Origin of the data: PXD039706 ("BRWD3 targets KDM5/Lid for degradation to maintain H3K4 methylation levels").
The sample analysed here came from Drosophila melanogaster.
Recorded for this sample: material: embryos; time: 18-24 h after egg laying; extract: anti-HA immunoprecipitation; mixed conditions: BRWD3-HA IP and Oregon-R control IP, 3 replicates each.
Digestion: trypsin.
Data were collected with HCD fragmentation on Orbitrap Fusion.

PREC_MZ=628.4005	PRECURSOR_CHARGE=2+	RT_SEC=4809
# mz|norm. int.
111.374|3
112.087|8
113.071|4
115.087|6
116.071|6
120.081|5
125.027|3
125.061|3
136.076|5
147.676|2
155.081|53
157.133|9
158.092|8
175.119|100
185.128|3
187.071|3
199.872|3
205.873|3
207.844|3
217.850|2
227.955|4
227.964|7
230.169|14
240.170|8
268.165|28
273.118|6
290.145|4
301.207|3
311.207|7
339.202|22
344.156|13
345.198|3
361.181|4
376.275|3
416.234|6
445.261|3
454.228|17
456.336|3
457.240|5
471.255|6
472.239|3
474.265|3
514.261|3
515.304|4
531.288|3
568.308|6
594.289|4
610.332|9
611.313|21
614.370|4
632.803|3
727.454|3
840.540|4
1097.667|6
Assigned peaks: 175.119 y1; 301.207 b1; 416.234 b2; 515.304 b3; 614.370 b4; 727.454 b5; 840.540 b6; 158.092 y1-NH3; 112.087 R-NH3 immonium; 230.169 tag ion
Peptide call: (tmt)-ADVVLLLGAR, 99%
Mods: a TMT 6/10/11-plex tag on the N-terminus
Molecular formula: C54[13C]4H103N14[15N]O15
Source protein: 2-hydroxyacyl-CoA lyase (Hacl, Q7K3B7)
Order not fixed by the main ion series: L7-A9